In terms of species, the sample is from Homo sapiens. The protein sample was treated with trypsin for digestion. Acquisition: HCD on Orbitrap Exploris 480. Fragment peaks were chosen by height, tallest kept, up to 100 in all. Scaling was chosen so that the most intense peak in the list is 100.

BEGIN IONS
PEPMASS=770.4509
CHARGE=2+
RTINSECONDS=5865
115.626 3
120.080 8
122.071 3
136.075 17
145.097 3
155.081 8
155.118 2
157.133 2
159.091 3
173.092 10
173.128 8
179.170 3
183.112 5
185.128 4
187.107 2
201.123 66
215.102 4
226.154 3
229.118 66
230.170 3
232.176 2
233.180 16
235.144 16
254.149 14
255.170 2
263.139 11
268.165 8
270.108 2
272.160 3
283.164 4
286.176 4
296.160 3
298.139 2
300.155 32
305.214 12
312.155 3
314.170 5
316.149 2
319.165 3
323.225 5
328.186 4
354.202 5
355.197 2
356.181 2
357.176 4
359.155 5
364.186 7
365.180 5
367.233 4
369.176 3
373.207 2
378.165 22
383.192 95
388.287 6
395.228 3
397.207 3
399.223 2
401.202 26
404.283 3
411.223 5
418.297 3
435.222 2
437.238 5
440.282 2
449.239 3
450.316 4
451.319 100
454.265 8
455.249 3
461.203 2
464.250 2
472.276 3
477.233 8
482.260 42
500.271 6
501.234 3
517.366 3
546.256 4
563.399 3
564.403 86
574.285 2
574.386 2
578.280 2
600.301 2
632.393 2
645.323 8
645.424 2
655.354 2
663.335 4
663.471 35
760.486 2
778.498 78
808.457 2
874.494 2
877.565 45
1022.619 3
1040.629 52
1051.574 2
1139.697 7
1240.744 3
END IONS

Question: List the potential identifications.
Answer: DLATVYVDVLK[TMTpro]
Posterior probability: 99%
Alternative assignments: none in contention

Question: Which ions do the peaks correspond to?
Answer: 136.075 [imm(Y)]; 145.097 [internal-AT-CO]; 155.081 [internal-AT-H2O]; 157.133 [internal-LA-CO]; 173.092 [internal-AT]; 185.128 [internal-LA]; 187.107 [internal-VD-CO]; 201.123 [a2]; 215.102 [internal-VD]; 229.118 [b2]; 235.144 [internal-VY-CO]; 263.139 [internal-VY]; 268.165 [internal-LAT-H2O]; 272.160 [a3]; 286.176 [internal-LAT]; 300.155 [b3]; 305.214 [intact tag]; 314.170 [internal-VDV]; 328.186 [internal-DVL]; 364.186 [internal-TVY]; 373.207 [a4]; 378.165 [internal-YVD]; 383.192 [b4-H2O]; 401.202 [b4]; 435.222 [internal-ATVY]; 451.319 [y1]; 472.276 [a5]; 477.233 [internal-VYVD]; 482.260 [b5-H2O]; 500.271 [b5]; 564.403 [y2]; 645.323 [b6-H2O]; 663.335 [b6]; 663.471 [y3]; 760.486 [y4-H2O]; 778.498 [y4]; 877.565 [y5]; 1022.619 [y6-H2O]; 1040.629 [y6]; 1139.697 [y7]; 1240.744 [y8]

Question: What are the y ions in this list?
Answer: y1, y2, y3, y4, y5, y6, y7 and y8.

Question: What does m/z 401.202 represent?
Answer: Peak at m/z 401.202, assigned b4: the first 4 residues (DLAT), charge 1+.